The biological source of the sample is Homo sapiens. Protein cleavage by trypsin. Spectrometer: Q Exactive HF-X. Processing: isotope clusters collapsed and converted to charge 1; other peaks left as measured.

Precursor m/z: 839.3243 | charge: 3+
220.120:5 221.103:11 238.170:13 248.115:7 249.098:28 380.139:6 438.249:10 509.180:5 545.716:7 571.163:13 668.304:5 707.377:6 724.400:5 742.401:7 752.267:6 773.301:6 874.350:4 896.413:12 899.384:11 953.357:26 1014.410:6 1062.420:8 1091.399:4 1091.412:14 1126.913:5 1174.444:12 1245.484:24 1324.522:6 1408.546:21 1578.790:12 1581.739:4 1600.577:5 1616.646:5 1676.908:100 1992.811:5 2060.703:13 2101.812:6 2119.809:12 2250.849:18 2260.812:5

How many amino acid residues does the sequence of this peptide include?
A total of 20 residues.

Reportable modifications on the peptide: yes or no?
The answer is yes: carbamidomethylation on C12, carbamidomethylation on C14 and a SILAC label on K20.

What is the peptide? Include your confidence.
QHMENEMAHYAC[Carbamidomethyl]DC[Carbamidomethyl]WDAESK[Label:2H(4)] (high)

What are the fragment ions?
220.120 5 n/a
221.103 11 n/a
238.170 13 y2+
248.115 7 b2-H2O+
249.098 28 b2-NH3+
380.139 6 b3-NH3+
438.249 10 y4+
509.180 5 b4-NH3+
545.716 7 b9-H2O++
571.163 13 n/a
668.304 5 n/a
707.377 6 n/a
724.400 5 n/a
742.401 7 n/a
752.267 6 b6-NH3+
773.301 6 y12++
874.350 4 y14++
896.413 12 n/a
899.384 11 y7+
953.357 26 b8-H2O+
1014.410 6 y8+
1062.420 8 n/a
1091.399 4 b9-NH3+
1091.412 14 n/a
1126.913 5 n/a
1174.444 12 y9+
1245.484 24 y10+
1324.522 6 b11-H2O+
1408.546 21 y11+
1578.790 12 n/a
1581.739 4 n/a
1600.577 5 b13-NH3+
1616.646 5 y13+
1676.908 100 n/a
1992.811 5 n/a
2060.703 13 b16-H2O+
2101.812 6 y17-H2O+
2119.809 12 y17+
2250.849 18 y18+
2260.812 5 b18-H2O+

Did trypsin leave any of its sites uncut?
Missed sites: 0.

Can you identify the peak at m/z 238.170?
At m/z 238.170: y2+, corresponding to the last 2 residues (SK), charge 1+.

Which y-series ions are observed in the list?
y2, y4, y7, y8, y9, y10, y11, y12, y13, y14, y17 and y18.